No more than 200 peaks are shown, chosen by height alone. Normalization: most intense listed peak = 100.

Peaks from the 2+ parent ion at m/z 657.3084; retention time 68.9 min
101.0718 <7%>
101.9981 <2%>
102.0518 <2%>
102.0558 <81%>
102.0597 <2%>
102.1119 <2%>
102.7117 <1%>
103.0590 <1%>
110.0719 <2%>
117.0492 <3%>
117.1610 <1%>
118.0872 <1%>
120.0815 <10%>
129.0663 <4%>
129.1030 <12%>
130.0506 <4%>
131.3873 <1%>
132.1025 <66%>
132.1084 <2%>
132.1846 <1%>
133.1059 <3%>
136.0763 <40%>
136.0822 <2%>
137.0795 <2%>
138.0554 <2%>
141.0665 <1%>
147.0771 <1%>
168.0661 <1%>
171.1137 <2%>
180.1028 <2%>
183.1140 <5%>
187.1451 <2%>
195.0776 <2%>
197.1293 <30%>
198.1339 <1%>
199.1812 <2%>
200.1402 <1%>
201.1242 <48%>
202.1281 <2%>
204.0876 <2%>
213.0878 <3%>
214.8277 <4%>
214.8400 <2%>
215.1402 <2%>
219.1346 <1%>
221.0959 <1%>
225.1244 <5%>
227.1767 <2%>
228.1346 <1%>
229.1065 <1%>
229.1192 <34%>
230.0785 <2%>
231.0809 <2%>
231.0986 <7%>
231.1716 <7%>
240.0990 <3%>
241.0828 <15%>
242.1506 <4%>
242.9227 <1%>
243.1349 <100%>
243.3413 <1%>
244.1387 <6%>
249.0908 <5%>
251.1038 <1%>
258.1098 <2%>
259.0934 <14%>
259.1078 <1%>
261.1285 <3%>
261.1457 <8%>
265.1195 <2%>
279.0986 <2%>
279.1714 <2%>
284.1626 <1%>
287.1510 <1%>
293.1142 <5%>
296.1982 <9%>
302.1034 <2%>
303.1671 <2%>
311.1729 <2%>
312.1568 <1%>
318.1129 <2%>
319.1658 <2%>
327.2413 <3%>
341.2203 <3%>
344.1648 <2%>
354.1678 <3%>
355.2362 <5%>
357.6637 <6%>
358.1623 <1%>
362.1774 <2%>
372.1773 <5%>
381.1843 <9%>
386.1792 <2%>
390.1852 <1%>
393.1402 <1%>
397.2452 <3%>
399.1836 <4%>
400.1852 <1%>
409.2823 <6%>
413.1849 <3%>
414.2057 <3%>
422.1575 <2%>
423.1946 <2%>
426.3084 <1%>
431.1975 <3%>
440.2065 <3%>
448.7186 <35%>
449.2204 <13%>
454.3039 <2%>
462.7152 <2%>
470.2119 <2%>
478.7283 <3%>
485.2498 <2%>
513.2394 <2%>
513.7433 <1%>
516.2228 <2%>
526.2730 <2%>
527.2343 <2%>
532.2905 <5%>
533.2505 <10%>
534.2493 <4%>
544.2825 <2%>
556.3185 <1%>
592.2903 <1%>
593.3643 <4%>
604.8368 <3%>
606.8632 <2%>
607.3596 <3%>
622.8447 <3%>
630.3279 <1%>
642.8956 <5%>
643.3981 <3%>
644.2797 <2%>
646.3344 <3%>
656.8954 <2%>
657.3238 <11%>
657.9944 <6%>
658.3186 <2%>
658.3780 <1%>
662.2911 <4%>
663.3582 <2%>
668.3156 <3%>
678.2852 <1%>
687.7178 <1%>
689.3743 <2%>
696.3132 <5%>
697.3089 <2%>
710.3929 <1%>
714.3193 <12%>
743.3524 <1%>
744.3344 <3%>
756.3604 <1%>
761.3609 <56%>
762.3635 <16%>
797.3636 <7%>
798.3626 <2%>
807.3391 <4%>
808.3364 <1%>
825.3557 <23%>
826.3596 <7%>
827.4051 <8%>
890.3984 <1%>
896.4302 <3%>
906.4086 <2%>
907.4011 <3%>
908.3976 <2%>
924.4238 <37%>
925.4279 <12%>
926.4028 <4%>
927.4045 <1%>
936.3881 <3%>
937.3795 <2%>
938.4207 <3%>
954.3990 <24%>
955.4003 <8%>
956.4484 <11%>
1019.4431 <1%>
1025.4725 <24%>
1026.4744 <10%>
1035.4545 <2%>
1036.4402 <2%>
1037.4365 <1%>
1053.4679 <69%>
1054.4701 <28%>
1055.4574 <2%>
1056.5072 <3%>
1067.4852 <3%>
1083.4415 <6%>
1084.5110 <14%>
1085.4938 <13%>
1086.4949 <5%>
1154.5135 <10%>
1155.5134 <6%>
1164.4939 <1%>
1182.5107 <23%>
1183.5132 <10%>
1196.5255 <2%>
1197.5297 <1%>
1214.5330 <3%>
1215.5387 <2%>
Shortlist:
1. VEFRNDYEEL (confidence 99%)
Elemental formula: C58H84N14O21
Explained intensity: 62%
Cleavages seen: 9 of 9
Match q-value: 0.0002
Protein match: Short transient receptor potential channel 1 (TRPC1, P48995)
Position in protein: 252-261
Organism: Homo sapiens
What each peak is:
mz,ion
102.0558,imm. E
120.0815,imm. F
132.1025,y1
133.1059,y1 13C
136.0763,imm. Y
137.0795,imm. Y 13C
201.1242,a2
202.1281,a2 13C
229.1192,b2
230.0785,internal ND
231.0986,internal EE-CO
241.0828,internal EE-H2O
243.1349,y2-H2O
244.1387,y2-H2O 13C
251.1038,internal DY-CO
259.0934,internal EE
261.1457,y2
265.1195,internal YE-CO
279.0986,internal DY
293.1142,internal YE
372.1773,y3-H2O
381.1843,b6^2
386.1792,internal RND
390.1852,y3
393.1402,internal NDY
422.1575,internal YEE
462.7152,b7^2
527.2343,b8^2
532.2905,b4
533.2505,internal FRND
534.2493,internal FRND 13C
646.3344,b5
743.3524,b6-H2O
744.3344,b6-NH3
761.3609,b6
762.3635,b6 13C
896.4302,a7
906.4086,b7-H2O
907.4011,b7-NH3
908.3976,b7-NH3 13C
924.4238,b7
925.4279,b7 13C
938.4207,y7
1025.4725,a8
1026.4744,a8 13C
1035.4545,b8-H2O
1036.4402,b8-NH3
1037.4365,b8-NH3 13C
1053.4679,b8
1054.4701,b8 13C
1067.4852,y8-H2O
1085.4938,y8
1086.4949,y8 13C
1154.5135,a9
1155.5134,a9 13C
1164.4939,b9-H2O
1182.5107,b9
1183.5132,b9 13C
1196.5255,y9-H2O
1197.5297,y9-H2O 13C
1214.5330,y9
1215.5387,y9 13C

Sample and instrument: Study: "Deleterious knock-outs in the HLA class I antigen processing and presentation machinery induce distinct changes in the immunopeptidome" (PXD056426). This one is from Homo sapiens. Enzyme field: none; sample not digested. Measured on Q Exactive HF (HCD).